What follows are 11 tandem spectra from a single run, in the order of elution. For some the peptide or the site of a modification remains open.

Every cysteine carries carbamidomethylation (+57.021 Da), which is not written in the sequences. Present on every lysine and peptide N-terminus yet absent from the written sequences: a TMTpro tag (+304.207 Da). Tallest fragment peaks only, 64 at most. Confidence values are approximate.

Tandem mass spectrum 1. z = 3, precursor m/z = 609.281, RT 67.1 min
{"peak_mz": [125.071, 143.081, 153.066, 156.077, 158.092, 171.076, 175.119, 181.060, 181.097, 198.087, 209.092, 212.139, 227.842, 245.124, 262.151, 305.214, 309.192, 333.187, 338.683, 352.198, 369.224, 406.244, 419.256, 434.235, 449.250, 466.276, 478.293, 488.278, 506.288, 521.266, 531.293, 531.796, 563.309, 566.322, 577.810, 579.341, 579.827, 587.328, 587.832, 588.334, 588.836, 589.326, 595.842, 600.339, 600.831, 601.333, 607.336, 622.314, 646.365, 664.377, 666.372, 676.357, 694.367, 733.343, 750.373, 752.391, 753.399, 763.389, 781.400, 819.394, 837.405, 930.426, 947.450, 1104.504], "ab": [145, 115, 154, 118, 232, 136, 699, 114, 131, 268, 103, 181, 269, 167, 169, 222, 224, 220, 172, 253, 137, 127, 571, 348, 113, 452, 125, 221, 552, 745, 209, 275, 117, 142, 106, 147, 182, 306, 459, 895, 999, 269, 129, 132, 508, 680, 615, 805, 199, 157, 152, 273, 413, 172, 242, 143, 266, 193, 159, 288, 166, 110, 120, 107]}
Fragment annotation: 175.119 is y1 | 262.151 is y2 | 333.187 is y3 | 434.235 is y4 | 521.266 is y5 | 622.314 is y6 | 750.373 is y7 | 419.256 is b1 | 506.288 is b2 | 607.336 is b3 | 694.367 is b4 | 781.400 is b5 | 158.092 is y1-17 | 245.124 is y2-17 | 733.343 is y7-17 | 819.394 is y8-98 | 947.450 is y9-98 | 488.278 is b2-18 | 589.326 is b3-18 | 676.357 is b4-18 | 763.389 is b5-18 | 478.293 is a2 | 579.341 is a3 | 666.372 is a4 | 305.214 is tag ion
Proposed peptide: NSTSSQS(ph)QTSTASR (confidence 0.90); alternatively NSTSS(ph)QSQTSTASR (confidence 0.05)
The peaks do not settle the modification site.
Calculated mass: 1824.8176 Da | Share of listed intensity explained: 46% | Cleavages seen: 12 of 13 | Precursor neutral mass: 1824.821 Da

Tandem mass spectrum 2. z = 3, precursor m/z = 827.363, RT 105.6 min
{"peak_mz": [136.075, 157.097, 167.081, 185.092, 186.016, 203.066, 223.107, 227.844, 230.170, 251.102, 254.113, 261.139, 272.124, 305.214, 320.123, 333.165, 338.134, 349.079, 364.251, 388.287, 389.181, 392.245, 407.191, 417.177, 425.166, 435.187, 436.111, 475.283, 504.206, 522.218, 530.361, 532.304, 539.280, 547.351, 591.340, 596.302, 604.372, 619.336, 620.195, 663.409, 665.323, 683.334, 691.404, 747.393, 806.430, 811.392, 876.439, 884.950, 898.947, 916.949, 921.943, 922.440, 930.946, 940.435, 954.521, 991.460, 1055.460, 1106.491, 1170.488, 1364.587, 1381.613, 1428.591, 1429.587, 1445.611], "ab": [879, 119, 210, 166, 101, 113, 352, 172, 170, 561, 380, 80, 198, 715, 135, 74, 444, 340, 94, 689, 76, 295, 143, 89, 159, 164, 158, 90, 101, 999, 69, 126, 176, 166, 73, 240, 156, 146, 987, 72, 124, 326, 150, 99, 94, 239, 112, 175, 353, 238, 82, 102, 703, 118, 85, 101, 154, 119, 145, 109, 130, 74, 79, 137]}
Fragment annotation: 186.016 is y1 | 349.079 is y2 | 436.111 is y3 | 620.195 is y5 | 392.245 is b1 | 539.280 is b2 | 596.302 is b3 | 683.334 is b4 | 811.392 is b5 | 940.435 is b6 | 1055.460 is b7 | 1170.488 is b8 | 1428.591 is b11 | 930.946 is b12^2 | 251.102 is y2-98 | 338.134 is y3-98 | 425.166 is y4-98 | 522.218 is y5-98 | 954.521 is y6-98 | 475.283 is b2-64 | 532.304 is b3-64 | 619.336 is b4-64 | 665.323 is b4-18 | 747.393 is b5-64 | 876.439 is b6-64 | 991.460 is b7-64 | 1106.491 is b8-64 | 1364.587 is b11-64 | 921.943 is b12-18^2 | 364.251 is a1 | 157.097 is internal PS-28 | 167.081 is internal PS-18 | 185.092 is internal PS | 203.066 is internal DS | 254.113 is internal PSS-18 | 272.124 is internal PSS | 435.187 is internal PSSY | 530.361 is internal KP | 547.351 is internal NK | 604.372 is internal GNK | 691.404 is internal SGNK | 136.075 is immonium Y | 305.214 is tag ion | 922.440 is b12-18^2+i | 1429.587 is b11+i
Proposed peptide: SM(ox)GSQEDDSGNKPSSYS(ph) (confidence 0.65); alternatively SM(ox)GSQEDDSGNKPSS(ph)YS (confidence 0.30)
The peaks do not settle the modification site.
Precursor neutral mass: 2479.067 Da

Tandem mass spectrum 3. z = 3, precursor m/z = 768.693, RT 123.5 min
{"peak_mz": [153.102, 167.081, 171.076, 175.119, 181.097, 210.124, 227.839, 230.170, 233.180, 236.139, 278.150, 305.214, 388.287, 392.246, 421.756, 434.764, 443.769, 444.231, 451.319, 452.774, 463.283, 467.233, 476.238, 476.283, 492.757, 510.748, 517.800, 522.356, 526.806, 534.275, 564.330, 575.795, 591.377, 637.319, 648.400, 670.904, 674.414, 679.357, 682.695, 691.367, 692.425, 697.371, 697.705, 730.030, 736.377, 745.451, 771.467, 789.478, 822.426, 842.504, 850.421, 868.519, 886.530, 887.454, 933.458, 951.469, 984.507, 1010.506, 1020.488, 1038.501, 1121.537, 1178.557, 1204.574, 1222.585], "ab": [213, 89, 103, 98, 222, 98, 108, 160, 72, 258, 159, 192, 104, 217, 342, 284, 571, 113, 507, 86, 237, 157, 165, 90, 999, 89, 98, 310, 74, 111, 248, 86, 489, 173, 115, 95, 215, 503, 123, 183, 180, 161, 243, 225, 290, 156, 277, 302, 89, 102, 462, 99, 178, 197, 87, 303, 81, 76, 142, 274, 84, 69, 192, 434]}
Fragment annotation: 451.319 is y1 | 522.356 is y2 | 887.454 is y5 | 444.231 is y5^2 | 984.507 is y6 | 492.757 is y6^2 | 392.246 is b1 | 463.283 is b2 | 564.330 is b3 | 679.357 is b4 | 736.377 is b5 | 850.421 is b6 | 951.469 is b7 | 1038.501 is b8 | 591.377 is y3-98 | 692.425 is y4-98 | 789.478 is y5-98 | 886.530 is y6-98 | 443.769 is y6-98^2 | 534.275 is y7-98^2 | 933.458 is b7-18 | 1020.488 is b8-18 | 1121.537 is b9-18 | 1222.585 is b10-98 | 822.426 is a6 | 1010.506 is a8 | 305.214 is tag ion
Proposed peptide: SATDGNTSTT(ph)PPTS(ph)AK (confidence 0.70); alternatively SATDGNTS(ph)TTPPTS(ph)AK (confidence 0.20); alternatively SATDGNTST(ph)TPPTS(ph)AK (confidence 0.05)
The peaks do not settle the modification site.
Precursor neutral mass: 2303.057 Da

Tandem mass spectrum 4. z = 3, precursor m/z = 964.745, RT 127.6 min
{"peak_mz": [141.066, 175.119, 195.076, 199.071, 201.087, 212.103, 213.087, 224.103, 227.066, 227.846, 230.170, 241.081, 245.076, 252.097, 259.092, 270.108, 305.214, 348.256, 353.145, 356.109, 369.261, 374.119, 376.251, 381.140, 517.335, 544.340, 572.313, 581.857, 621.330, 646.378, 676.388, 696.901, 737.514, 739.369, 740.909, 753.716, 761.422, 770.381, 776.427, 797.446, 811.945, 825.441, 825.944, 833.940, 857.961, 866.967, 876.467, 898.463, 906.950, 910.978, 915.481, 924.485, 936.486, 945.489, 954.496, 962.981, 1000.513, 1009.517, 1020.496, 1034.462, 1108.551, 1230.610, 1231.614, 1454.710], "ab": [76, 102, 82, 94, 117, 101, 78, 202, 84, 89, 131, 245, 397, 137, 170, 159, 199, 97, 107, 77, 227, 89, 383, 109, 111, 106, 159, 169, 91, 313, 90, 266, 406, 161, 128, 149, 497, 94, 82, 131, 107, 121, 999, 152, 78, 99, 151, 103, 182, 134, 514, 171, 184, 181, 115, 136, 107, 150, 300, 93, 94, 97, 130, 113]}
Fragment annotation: 737.514 is b1 | 369.261 is b1^2 | 517.335 is b4^2 | 581.857 is b5^2 | 646.378 is b6^2 | 696.901 is b7^2 | 761.422 is b8^2 | 825.944 is b9^2 | 876.467 is b10^2 | 245.076 is y2-18 | 374.119 is y3-18 | 910.978 is b11-98^2 | 954.496 is b12-98^2 | 305.214 is tag ion
Proposed peptide: KPAQEETEETS(ph)SQES(ph)AEED (confidence 0.75); alternatively KPAQEETEETSS(ph)QES(ph)AEED (confidence 0.15); alternatively KPAQEETEET(ph)SSQES(ph)AEED (confidence 0.05)
The peaks do not settle the modification site.
Precursor neutral mass: 2891.213 Da

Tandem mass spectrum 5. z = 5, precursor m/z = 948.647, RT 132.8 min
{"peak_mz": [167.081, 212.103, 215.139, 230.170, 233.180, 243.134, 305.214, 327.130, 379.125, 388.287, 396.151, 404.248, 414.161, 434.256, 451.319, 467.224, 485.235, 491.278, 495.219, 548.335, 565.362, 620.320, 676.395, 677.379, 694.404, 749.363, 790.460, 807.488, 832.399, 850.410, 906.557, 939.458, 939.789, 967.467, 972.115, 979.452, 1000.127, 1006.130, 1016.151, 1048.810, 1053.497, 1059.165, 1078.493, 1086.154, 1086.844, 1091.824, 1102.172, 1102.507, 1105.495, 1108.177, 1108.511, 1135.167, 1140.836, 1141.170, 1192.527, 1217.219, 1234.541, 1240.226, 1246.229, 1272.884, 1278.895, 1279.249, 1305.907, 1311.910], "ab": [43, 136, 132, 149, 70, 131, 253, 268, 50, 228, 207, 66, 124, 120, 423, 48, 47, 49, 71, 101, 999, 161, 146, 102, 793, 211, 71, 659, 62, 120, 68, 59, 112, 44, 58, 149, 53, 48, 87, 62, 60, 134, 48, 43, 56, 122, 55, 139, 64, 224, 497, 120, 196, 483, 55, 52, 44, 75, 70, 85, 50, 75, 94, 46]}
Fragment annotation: 451.319 is y1 | 565.362 is y2 | 694.404 is y3 | 807.488 is y4 | 404.248 is y4^2 | 906.557 is y5 | 434.256 is b1 | 491.278 is b2 | 620.320 is b3 | 749.363 is b4 | 850.410 is b5 | 979.452 is b6 | 972.115 is b17^3 | 1048.810 is b19^3 | 1091.824 is b20^3 | 1140.836 is b21^3 | 548.335 is y2-17 | 676.395 is y3-18 | 677.379 is y3-17 | 790.460 is y4-17 | 832.399 is b5-18 | 1105.495 is b8-98 | 1234.541 is b9-98 | 1192.527 is b16-98^2 | 212.103 is internal PN | 215.139 is internal LE-28 | 243.134 is internal LE | 327.130 is internal PND | 414.161 is internal PNDS | 305.214 is tag ion | 1141.170 is b21^3+i
Proposed peptide: EGEETEGS(ph)EEDDKENDKTEEM(ox)PNDSVLENK (confidence 0.90); alternatively EGEETEGSEEDDKENDKTEEM(ox)PNDS(ph)VLENK (confidence 0.05)
The peaks do not settle the modification site.
Calculated mass: 4738.1958 Da | Share of listed intensity explained: 67% | Cleavages seen: 15 of 29 | Precursor neutral mass: 4738.199 Da

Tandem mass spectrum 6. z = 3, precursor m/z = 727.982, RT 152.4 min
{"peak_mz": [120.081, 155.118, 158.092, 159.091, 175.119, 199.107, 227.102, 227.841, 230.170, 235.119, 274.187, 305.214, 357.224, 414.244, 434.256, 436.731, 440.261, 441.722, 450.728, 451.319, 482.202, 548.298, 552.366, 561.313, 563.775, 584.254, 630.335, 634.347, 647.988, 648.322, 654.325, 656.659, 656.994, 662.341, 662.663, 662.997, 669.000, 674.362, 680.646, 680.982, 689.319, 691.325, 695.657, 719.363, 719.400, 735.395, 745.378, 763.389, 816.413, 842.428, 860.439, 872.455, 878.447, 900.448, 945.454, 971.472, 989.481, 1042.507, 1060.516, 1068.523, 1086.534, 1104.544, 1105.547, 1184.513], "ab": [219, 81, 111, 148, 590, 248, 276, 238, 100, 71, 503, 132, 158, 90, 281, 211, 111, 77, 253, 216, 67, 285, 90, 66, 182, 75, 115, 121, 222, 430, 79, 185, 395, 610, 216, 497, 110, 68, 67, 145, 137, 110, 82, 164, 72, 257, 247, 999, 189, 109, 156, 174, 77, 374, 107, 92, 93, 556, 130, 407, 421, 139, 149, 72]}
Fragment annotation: 175.119 is y1 | 274.187 is y2 | 434.256 is b1 | 548.298 is b2 | 662.341 is b3 | 763.389 is b4 | 900.448 is b5 | 450.728 is b5^2 | 563.775 is b7^2 | 158.092 is y1-17 | 357.224 is y3-98 | 1184.513 is y9-98 | 745.378 is b4-18 | 441.722 is b5-18^2 | 691.325 is b9-98^2 | 634.347 is a3 | 735.395 is a4 | 872.455 is a5 | 120.081 is immonium F | 159.091 is immonium W | 305.214 is tag ion
Proposed peptide: ENNTHPEWS(ph)FTT(ph)VR (confidence 0.90); alternatively ENNTHPEWSFT(ph)T(ph)VR (confidence 0.05)
The peaks do not settle the modification site.
Calculated mass: 2180.9254 Da | Share of listed intensity explained: 44% | Cleavages seen: 8 of 13 | Precursor neutral mass: 2180.924 Da

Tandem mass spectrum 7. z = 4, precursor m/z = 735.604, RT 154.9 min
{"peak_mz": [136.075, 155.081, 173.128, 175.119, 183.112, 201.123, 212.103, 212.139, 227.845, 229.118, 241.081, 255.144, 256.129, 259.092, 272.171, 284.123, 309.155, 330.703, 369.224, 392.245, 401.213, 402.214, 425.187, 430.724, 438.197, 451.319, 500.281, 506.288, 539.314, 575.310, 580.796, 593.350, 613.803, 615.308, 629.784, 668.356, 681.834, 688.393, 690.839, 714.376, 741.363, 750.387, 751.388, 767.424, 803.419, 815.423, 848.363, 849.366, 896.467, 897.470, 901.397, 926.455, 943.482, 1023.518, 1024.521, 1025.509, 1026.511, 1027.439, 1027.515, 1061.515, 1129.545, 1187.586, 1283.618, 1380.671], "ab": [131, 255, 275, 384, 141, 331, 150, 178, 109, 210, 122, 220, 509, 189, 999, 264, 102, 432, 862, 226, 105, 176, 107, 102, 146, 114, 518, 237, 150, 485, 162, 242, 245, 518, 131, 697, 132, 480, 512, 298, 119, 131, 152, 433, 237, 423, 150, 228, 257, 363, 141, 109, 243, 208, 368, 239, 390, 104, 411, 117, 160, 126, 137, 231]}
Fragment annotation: 175.119 is y1 | 272.171 is y2 | 401.213 is y3 | 500.281 is y4 | 615.308 is y5 | 714.376 is y6 | 815.423 is y7 | 943.482 is y8 | 1129.545 is y10 | 613.803 is y11^2 | 1283.618 is y12 | 1380.671 is y13 | 690.839 is y13^2 | 741.363 is y14^2 | 392.245 is b1 | 506.288 is b2 | 901.397 is b5 | 255.144 is y2-17 | 926.455 is y8-17 | 681.834 is y13-18^2 | 575.310 is b3-98 | 688.393 is b4-98 | 803.419 is b5-98 | 1027.439 is b7-18 | 1061.515 is b8-98 | 155.081 is internal PG | 173.128 is internal VT-28 | 183.112 is internal VT-18 | 201.123 is internal VT | 212.103 is internal GPG | 229.118 is internal ID | 256.129 is internal TPG | 284.123 is internal PGE | 309.155 is internal PGPG | 438.197 is internal PGPGE
Proposed peptide: SNS(ph)IDGSNVTVTPGPGEQTVDVEPR (confidence 0.99)
Calculated mass: 2938.3882 Da | Share of listed intensity explained: 57% | Cleavages seen: 16 of 24 | Precursor neutral mass: 2938.387 Da

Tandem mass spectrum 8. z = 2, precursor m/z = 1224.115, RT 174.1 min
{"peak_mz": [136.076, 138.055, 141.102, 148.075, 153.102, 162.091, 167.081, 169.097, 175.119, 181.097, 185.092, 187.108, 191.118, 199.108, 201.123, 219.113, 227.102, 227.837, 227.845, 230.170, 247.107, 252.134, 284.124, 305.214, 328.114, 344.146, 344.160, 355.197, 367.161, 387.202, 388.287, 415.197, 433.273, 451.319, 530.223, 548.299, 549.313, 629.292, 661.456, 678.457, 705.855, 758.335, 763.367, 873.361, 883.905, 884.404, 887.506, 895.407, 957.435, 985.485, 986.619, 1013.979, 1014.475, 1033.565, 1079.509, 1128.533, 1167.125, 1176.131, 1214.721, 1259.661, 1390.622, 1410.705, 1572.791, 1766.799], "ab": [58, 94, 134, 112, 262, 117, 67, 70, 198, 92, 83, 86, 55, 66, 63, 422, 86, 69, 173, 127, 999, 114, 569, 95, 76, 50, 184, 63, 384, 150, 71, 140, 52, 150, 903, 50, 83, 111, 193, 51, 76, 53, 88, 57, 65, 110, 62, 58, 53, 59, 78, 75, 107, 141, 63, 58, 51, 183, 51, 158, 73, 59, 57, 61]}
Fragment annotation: 451.319 is y1 | 661.456 is y3 | 986.619 is y6 | 433.273 is b1 | 548.299 is b2 | 895.407 is b5-98 | 136.076 is immonium Y | 305.214 is tag ion
Proposed peptide: QDDS(ph)YIEPEPVEPLK (confidence 0.80); alternatively QDDSY(ph)IEPEPVEPLK (confidence 0.05)
The peaks do not settle the modification site.
Precursor neutral mass: 2446.215 Da

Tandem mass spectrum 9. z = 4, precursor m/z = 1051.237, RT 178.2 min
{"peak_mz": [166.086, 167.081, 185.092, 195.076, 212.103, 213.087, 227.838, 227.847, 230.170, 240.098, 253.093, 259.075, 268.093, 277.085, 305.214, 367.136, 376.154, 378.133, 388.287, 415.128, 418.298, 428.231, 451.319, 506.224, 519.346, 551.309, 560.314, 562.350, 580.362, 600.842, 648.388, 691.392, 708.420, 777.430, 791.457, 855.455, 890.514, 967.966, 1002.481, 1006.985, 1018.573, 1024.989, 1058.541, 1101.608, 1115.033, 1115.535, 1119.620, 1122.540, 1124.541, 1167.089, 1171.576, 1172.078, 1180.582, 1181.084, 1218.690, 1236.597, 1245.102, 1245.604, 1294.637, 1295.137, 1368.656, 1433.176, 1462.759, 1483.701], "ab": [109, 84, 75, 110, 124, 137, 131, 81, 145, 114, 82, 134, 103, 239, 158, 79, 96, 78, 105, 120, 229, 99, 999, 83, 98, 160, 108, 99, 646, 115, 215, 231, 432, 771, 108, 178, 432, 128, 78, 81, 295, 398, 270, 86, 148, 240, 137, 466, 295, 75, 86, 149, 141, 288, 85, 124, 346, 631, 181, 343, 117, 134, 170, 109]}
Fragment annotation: 451.319 is y1 | 580.362 is y2 | 708.420 is y3 | 855.455 is y4 | 428.231 is y4^2 | 418.298 is b1 | 519.346 is b2 | 648.388 is b3 | 777.430 is b4 | 890.514 is b5 | 1018.573 is b6 | 1119.620 is b7 | 1218.690 is b8 | 562.350 is y2-18 | 691.392 is y3-17 | 791.457 is y4-64 | 1101.608 is b7-18 | 1115.033 is b17-17^2 | 1171.576 is b18-17^2 | 212.103 is internal NP | 253.093 is internal HD | 259.075 is internal M(ox)E-18 | 277.085 is internal M(ox)E | 367.136 is internal HDN | 376.154 is internal EVM(ox) | 378.133 is internal M(ox)ET | 305.214 is tag ion | 1115.535 is b17-17^2+i | 1172.078 is b18-17^2+i
Proposed peptide: LTEELQTVENGYHDNPTLEVM(ox)ETS(ph)SEM(ox)QEK (confidence 0.30); alternatively LTEELQTVENGYHDNPTLEVM(ox)ETSS(ph)EM(ox)QEK (confidence 0.25); alternatively LTEELQTVENGYHDNPTLEVM(ox)ET(ph)SSEM(ox)QEK (confidence 0.15); alternatively LTEELQTVENGYHDNPT(ph)LEVM(ox)ETSSEM(ox)QEK (confidence 0.15)
The peaks do not settle the modification site.
Precursor neutral mass: 4200.919 Da

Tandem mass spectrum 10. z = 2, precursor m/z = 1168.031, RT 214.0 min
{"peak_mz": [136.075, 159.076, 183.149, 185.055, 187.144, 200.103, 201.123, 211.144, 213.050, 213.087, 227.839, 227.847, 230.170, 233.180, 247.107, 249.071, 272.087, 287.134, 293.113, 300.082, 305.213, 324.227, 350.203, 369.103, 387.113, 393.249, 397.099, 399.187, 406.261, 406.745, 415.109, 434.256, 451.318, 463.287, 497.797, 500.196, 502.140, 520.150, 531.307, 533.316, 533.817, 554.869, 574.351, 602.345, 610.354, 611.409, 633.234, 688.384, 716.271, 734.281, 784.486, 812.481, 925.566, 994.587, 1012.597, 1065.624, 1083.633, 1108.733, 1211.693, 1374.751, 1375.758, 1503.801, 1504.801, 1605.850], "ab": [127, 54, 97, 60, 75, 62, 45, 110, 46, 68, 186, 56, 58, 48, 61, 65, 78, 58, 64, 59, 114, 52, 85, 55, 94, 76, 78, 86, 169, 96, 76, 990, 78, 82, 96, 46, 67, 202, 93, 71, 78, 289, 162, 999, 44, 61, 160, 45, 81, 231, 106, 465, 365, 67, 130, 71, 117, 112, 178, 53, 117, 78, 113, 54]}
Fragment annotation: 249.071 is y2 | 434.256 is b1 | 531.307 is b2 | 602.345 is b3 | 812.481 is b5 | 925.566 is b6 | 1012.597 is b7 | 1083.633 is b8 | 1211.693 is b9 | 1374.751 is b10 | 1503.801 is b11 | 520.150 is y5-98 | 633.234 is y6-98 | 734.281 is y7-98 | 994.587 is b7-18 | 1065.624 is b8-18 | 406.261 is a1 | 574.351 is a3 | 784.486 is a5 | 159.076 is internal SA | 183.149 is internal PL-28 | 200.103 is internal AQ | 201.123 is internal LS | 211.144 is internal PL | 287.134 is internal SAQ | 293.113 is internal YE | 324.227 is internal PLL | 610.354 is internal PLLSAQ | 136.075 is immonium Y | 305.213 is tag ion | 1504.801 is b11+i
Proposed peptide: EPAPLLSAQYETLS(ph)DSDD (confidence 0.70); alternatively EPAPLLSAQYETLSDS(ph)DD (confidence 0.30)
The peaks do not settle the modification site.
Precursor neutral mass: 2334.047 Da

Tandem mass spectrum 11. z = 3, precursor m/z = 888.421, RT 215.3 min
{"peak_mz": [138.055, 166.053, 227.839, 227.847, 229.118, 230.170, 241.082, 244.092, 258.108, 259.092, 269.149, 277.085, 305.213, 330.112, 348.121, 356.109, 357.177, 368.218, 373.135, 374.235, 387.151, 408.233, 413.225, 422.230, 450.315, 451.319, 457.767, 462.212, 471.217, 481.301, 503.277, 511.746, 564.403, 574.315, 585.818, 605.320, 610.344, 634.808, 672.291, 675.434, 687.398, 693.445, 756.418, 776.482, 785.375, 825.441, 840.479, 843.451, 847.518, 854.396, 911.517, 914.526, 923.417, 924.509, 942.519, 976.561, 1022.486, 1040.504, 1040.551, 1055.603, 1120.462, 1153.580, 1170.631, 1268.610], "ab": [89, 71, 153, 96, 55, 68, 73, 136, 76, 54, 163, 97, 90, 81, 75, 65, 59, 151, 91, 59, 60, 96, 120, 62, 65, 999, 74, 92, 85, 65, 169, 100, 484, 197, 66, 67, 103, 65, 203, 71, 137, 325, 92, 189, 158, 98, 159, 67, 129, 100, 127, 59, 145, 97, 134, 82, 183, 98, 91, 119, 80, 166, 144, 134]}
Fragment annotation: 451.319 is y1 | 564.403 is y2 | 693.445 is y3 | 840.479 is y4 | 911.517 is y5 | 1040.551 is y6 | 672.291 is b3 | 785.375 is b4 | 675.434 is y3-18 | 776.482 is y4-64 | 847.518 is y5-64 | 976.561 is y6-64 | 503.277 is b2-98 | 574.315 is b3-98 | 687.398 is b4-98 | 854.396 is b5-98 | 1040.504 is b7-98 | 1120.462 is b7-18 | 1153.580 is b8-98 | 1268.610 is b9-98 | 229.118 is internal LD | 241.082 is internal EE-18 | 244.092 is internal DQ | 258.108 is internal QE | 259.092 is internal EE | 277.085 is internal M(ox)E | 330.112 is internal EAM(ox)-18 | 348.121 is internal EAM(ox) | 357.177 is internal LDQ | 373.135 is internal DQE | 387.151 is internal QEE | 305.213 is tag ion
Proposed peptide: S(ph)EALS(ph)SVLDQEEAM(ox)EIK (confidence 0.90); alternatively S(ph)EALSS(ph)VLDQEEAM(ox)EIK (confidence 0.10)
The peaks do not settle the modification site.
Calculated mass: 2662.2347 Da | Share of listed intensity explained: 62% | Cleavages seen: 8 of 16 | Precursor neutral mass: 2662.241 Da

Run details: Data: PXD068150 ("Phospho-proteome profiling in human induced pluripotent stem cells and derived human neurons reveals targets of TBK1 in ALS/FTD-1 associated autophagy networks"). The sample under study is from Homo sapiens. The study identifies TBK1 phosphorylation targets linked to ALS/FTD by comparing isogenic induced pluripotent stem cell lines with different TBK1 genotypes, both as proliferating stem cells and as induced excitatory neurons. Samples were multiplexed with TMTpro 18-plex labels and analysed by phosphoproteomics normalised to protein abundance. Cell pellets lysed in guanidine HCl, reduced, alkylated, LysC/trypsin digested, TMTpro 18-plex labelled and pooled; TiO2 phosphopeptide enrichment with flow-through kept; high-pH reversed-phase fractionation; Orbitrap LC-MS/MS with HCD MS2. Experimental condition: method: TMTpro 18-plex, Orbitrap HCD MS2. The protease used was trypsin. Fragmentation mode: HCD.